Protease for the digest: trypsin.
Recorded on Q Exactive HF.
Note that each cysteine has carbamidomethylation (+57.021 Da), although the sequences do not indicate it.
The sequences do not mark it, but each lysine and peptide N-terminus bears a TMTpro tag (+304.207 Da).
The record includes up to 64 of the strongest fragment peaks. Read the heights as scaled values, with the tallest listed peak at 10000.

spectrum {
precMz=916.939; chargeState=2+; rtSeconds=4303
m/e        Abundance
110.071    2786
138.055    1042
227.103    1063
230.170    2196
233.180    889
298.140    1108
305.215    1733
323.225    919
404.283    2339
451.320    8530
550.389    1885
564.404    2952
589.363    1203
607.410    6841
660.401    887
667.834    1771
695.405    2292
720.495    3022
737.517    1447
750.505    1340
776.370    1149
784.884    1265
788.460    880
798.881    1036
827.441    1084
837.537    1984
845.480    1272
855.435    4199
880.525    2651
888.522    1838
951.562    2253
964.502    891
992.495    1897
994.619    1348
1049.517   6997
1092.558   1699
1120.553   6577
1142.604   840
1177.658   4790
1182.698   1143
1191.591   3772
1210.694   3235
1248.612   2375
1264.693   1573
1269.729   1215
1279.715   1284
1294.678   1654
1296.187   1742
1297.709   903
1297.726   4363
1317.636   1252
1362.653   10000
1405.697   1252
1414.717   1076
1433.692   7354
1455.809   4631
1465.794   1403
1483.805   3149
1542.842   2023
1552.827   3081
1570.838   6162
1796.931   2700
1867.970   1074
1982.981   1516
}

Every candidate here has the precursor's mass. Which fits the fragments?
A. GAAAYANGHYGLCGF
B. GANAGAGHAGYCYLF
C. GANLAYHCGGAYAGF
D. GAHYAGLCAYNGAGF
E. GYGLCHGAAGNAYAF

Best fit: E
Matched b and y ion counts: 0 for A, 0 for B, 3 for C, 0 for D and 10 for E.

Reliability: near certain
Interpreted peaks: 110.071 imm H, 305.215 tag ion, 695.405 b4, 798.881 b13^2, 827.441 a5, 855.435 b5, 964.502 a6, 992.495 b6, 1049.517 b7, 1092.558 a8, 1120.553 b8, 1191.591 b9, 1248.612 b10, 1362.653 b11, 1405.697 a12, 1433.692 b12